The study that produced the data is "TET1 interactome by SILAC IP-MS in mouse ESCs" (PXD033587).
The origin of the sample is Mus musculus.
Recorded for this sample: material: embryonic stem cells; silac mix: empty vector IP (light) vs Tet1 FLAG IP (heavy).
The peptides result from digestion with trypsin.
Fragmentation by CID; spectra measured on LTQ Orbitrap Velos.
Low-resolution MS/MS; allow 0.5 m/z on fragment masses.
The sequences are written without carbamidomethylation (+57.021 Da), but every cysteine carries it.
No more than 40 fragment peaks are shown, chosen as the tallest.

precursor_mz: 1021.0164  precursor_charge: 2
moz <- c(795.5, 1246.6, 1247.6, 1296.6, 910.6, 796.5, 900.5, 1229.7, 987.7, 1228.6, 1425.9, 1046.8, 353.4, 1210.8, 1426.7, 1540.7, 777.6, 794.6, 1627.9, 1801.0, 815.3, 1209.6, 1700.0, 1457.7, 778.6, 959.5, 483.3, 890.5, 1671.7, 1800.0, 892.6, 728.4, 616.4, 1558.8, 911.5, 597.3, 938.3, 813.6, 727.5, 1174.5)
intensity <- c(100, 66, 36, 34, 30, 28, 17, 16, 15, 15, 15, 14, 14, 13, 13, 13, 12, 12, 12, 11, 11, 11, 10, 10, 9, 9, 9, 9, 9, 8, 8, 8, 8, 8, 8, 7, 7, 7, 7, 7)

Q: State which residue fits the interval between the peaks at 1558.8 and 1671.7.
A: For a gap of 112.9, the match is leucine or isoleucine (L/I), with residue mass 113.1.

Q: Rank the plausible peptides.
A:
* LQTASDESYK[+8.0142]DPTNIQSK[+8.0142]	99%

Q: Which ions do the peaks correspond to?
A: [(353.4, "y_3-NH3+"), (483.3, "y_4+ or b_5-H2O+"), (597.3, "y_5+"), (616.4, "b_6+"), (727.5, "b_7-H2O+"), (728.4, "b_7-NH3+"), (777.6, "y_7-H2O+"), (795.5, "y_7+"), (796.5, "y_7+ 13C"), (815.3, "b_8-NH3+"), (892.6, "y_8-H2O+"), (900.5, "y_16++ or b_16++"), (910.6, "y_8+"), (911.5, "y_8+ 13C"), (1046.8, "y_9+"), (1209.6, "y_10+"), (1228.6, "b_11-H2O+"), (1229.7, "b_11-NH3+"), (1246.6, "b_11+"), (1247.6, "b_11+ 13C"), (1296.6, "y_11+"), (1425.9, "y_12+"), (1540.7, "y_13+"), (1558.8, "b_14+"), (1627.9, "y_14+"), (1671.7, "b_15+"), (1800.0, "y_16+ or b_16+")]